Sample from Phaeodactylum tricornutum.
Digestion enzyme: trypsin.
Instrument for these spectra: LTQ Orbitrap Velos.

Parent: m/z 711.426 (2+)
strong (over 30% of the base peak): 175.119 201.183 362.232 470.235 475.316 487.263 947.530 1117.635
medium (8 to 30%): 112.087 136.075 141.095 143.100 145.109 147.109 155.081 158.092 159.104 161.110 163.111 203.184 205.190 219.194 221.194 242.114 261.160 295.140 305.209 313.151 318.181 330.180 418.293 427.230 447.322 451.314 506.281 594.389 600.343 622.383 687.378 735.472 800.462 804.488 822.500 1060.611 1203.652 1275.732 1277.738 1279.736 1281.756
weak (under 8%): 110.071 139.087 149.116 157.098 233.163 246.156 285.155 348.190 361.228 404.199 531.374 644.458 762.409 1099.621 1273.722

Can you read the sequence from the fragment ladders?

Precursor record: m/z 711.426 | charge 2+ | neutral mass 1420.837 Da.

y ladder as read from the C-terminus, with water plus a proton (19.018) as the base:
y1 175.119: +156.101 = R
y2 246.156: +71.037 = A
y ion 487.263: +241.107 = residues left unassigned
y ion 600.343: +113.080 = L/I
y ion 687.378: +87.035 = S
y ion 800.462: +113.084 = L/I
y ion 947.530: +147.068 = F
y ion 1060.611: +113.081 = L/I
MH+ - last y ion: 361.23 = G with the terminal +304.21

The b series goes from the N-terminus, and its starting value is a proton (1.007):
b1 362.232: +361.225 = G with the terminal +304.21
b2 475.316: +113.084 = L/I
b3 622.383: +147.067 = F
b4 735.472: +113.089 = L/I
b5 822.500: +87.028 = S

These singly charged ions give only part of the sequence: [iTRAQ8plex]-GLFLSL<241.107>AR. Any L could be I.

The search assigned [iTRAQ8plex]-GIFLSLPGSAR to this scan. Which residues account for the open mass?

PGS accounts for the 241.107 gap (calc. 241.106).
Peptide mass: 1420.835 Da (calculated).

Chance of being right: 0.99
Annotation: immonium R-NH3 (112.087), internal PG (155.081), y1-NH3 (158.092), y1 (175.119), internal IF-CO (233.163), internal PGS (242.114), y2 (246.156), internal IF (261.160), internal PGSA (313.151), internal FLS-H2O (330.180), internal FLS (348.190), b1 (362.232), a2 (447.322), y5-NH3 (470.235), b2 (475.316), y5 (487.263), a3 (594.389), y6 (600.343), b3 (622.383), y7 (687.378), b4 (735.472), y8 (800.462), b5-H2O (804.488), b5 (822.500), y9 (947.530), y10 (1060.611)